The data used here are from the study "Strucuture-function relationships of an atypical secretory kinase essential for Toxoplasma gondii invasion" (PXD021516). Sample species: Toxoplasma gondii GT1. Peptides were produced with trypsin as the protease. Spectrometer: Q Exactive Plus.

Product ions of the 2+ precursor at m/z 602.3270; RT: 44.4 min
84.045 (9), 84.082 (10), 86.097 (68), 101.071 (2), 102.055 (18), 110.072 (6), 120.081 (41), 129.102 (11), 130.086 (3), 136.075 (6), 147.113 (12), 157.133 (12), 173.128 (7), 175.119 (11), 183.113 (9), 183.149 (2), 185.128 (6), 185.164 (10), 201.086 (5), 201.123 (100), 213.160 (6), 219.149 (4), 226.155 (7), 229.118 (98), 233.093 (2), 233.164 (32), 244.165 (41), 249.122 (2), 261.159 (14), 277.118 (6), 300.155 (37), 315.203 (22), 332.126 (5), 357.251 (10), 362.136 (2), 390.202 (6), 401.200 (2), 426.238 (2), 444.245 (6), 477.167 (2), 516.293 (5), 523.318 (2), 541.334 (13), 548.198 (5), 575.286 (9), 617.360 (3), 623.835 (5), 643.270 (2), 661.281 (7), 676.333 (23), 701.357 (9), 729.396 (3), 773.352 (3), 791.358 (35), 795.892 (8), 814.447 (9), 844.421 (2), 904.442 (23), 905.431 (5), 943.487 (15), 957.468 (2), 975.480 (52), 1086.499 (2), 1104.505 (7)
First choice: LFELC[Carbamidomethyl]PSPLK [90%] or LFELC[Carbamidomethyl]PSLPK [10%]
Formula: C56H90N12O15S
Intensity explained: 31%
Protein: Phospholipase/carboxylesterase (TGGT1_254690, A0A125YUU0)
Position in protein: 279-288
Protein's organism: Toxoplasma gondii
Observed mass: 1202.639 Da
Matched peaks, assuming the first: {"imm(E-H2O)": 84.045, "imm(K-NH3)": 84.082, "imm(L/I)": 86.097, "imm(E)": 102.055, "imm(F)": 120.081, "y1-H2O+": 129.102, "y1-NH3+": 130.086, "y1+": 147.113, "a2+": 233.164, "b2+": 261.159, "y3+": 357.251, "b3+": 390.202, "y5-H2O+": 523.318, "y5+": 541.334, "y6+": 701.357, "y7+": 814.447, "y8+": 943.487}